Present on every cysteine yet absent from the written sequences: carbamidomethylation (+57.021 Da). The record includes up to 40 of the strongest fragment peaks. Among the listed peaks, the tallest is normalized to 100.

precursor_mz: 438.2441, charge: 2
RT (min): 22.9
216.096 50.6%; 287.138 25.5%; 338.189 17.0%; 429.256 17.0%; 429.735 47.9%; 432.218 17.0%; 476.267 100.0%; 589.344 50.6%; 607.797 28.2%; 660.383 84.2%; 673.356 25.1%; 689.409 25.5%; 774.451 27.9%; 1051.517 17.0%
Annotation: b2 at 216.10; b3 at 287.14; parent-NH3(2+) at 429.74; y4 at 476.27; y5 at 589.34; y6 at 660.38; y7 at 774.45
Best match: TNAISEIK, firm, 99%
Precursor mass error: -2.7 ppm | Bond coverage: 4 of 7 | From protein: Drebrin-like protein (Dbnl, Q62418) | Protein positions: 165-172 | Taxon: Mus musculus | Precursor neutral mass: 874.474 Da | Residues whose order the peaks leave open: S5-K8

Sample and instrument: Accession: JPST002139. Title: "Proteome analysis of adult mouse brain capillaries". Sample from Mus musculus. Digestion of the proteins employed trypsin. Instrument of acquisition: TripleTOF 5600.